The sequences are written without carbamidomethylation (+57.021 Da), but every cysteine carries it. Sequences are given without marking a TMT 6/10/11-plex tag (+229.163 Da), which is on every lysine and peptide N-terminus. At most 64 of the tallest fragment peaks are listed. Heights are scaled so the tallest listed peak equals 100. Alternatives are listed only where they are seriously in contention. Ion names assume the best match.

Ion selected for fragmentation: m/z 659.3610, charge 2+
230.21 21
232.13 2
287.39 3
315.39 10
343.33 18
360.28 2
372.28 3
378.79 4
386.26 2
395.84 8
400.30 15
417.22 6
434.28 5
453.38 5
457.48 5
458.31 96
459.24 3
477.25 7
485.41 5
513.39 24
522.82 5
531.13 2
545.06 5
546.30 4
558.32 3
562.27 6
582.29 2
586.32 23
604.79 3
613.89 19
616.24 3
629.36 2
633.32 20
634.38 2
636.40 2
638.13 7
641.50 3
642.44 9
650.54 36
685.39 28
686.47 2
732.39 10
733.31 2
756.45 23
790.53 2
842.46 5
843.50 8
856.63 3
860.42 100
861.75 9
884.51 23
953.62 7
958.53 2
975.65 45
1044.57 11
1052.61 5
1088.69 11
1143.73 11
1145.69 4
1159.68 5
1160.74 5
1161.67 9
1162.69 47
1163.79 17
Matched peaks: y7 860.42; b2 458.31; y8 975.65; p-H2O²⁺ 650.54; b4 685.39; b6 884.51; b3 586.32; b5 756.45; y5 633.32; b1 343.33; b7 1044.57; b8 1143.73; a1 315.39; y6 732.39; y7-NH3 843.50; y4 562.27; y3-NH3 417.22; y3 434.28; y7-H2O 842.46; a3 558.32; b2 M+1 459.24; y5-NH3 616.24; y5 M+1 634.38; y8-NH3 958.53; b4 M+1 686.47; y6 M+1 733.31
ID: IDQVAQCVR
Reliability: near certain
PTMs: only the fixed ones; Precursor error: +0.1 ppm; Share of listed intensity explained: 63%; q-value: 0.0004; Protein match: 26S proteasome non-ATPase regulatory subunit 13 A (PAPYR_327, A0ABQ8UW10); Position in protein: 322-330; Order not shown by the fragments: none

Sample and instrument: Sampled organism(s): Paratrimastix pyriformis. Sample conditions: material: cells; tmt channels: differential centrifugation subcellular fractions (LOPIT). Digested with trypsin. These are CID spectra acquired on Orbitrap Fusion. Low-resolution MS/MS; allow 0.5 m/z on fragment masses.